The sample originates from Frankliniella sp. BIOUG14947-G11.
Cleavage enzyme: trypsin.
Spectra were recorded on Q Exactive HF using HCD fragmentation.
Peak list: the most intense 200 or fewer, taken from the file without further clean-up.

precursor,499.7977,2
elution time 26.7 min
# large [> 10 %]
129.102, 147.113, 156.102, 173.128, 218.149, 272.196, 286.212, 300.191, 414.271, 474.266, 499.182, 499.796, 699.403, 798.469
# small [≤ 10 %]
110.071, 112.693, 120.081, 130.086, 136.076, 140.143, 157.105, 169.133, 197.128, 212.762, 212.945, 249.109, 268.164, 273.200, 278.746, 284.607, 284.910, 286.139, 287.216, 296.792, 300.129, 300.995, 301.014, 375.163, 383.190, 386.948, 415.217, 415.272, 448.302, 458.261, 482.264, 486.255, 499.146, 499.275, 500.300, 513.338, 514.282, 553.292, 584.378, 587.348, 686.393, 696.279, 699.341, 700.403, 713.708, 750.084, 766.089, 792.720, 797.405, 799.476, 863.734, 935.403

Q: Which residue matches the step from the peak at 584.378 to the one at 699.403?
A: Here the gap is 115.025, a match for aspartate (D) with its residue mass of 115.027.

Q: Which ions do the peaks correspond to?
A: 129.102 y1-H2O | 130.086 y1-NH3 | 147.113 y1 | 169.133 int VP-CO | 173.128 a1 | 197.128 int VP | 218.149 y2 | 268.164 int AVP | 272.196 a2 | 273.200 a2 isotope | 286.139 int VDA | 300.191 b2 | 383.190 int DAVP | 414.271 y4 | 415.217 b3 | 415.272 y4 isotope | 458.261 a4 | 486.255 b4 | 499.796 parent²⁺ | 500.300 parent²⁺ isotope | 513.338 y5 | 584.378 y6 | 699.403 y7 | 700.403 y7 isotope | 798.469 y8 | 799.476 y8 isotope

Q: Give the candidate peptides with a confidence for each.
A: K(lac)VDAVPVAK
Est. probability: 90%
Close rivals: nothing close